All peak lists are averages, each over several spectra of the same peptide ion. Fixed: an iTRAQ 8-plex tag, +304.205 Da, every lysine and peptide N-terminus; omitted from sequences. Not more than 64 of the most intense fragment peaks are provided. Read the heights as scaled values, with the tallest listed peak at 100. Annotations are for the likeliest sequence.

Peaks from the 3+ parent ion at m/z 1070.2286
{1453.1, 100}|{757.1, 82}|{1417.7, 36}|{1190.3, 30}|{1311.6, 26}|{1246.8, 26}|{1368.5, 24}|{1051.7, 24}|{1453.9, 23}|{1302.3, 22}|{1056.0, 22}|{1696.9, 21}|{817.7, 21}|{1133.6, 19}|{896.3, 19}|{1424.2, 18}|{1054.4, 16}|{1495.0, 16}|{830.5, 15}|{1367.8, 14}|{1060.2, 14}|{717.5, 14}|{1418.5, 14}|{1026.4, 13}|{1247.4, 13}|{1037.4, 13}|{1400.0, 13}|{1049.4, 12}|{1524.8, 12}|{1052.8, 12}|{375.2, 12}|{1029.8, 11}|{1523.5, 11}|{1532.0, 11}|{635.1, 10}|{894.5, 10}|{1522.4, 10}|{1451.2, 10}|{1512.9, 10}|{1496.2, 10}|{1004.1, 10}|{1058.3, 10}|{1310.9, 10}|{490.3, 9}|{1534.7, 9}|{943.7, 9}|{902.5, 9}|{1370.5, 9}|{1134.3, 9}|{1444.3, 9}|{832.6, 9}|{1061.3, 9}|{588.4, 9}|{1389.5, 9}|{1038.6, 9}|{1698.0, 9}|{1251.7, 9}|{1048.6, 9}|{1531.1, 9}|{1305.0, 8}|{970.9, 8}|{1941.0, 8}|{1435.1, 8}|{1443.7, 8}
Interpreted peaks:
* 375.2 = y3 +TVR
* 490.3 = y4 +D
* 902.5 = y8
* 1058.3 = y9 +R
* 1512.9 = y13
* 757.1 = y13^2
* 896.3 = y15^2 +YD
* 1004.1 = y17^2 +SE
* 1133.6 = y20^2 +TSA
* 1190.3 = y21^2 +L
* 1246.8 = y22^2 +I
* 1311.6 = y23^2 +E
* 1367.8 = y24^2 +L
* 1424.2 = y25^2 +L
* 588.4 = b3 +GLL
* 717.5 = b4 +E
* 830.5 = b5 +I
* 943.7 = b6 +L
* 1696.9 = b13
* 1941.0 = b15 +MI
* 970.9 = b15^2
* 1417.7 = b23^2
* 1251.7 = y11-NH3
* 1302.3 = y23-H2O^2
* 1698.0 = b13 isotope
Proposed sequence: GLLEILTSASEYDMIPIRPGEEDTVR
Assignment confidence: firm
Competing matches: none found
PTMs: only the fixed ones
Molecular formula: C133[13C]7H230N35[15N]O47S
Protein match: DExH-box ATP-dependent RNA helicase DExH12 (BRR2A, Q9SYP1)
Order not shown by the fragments: T7-A9, S10-E11, Y12-D13, M14-I15, P16-I17, P19-E22, T24-R26

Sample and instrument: The sample was taken from Arabidopsis thaliana. Fragmented by CID. The fragment scans are low resolution (about ±0.5 m/z).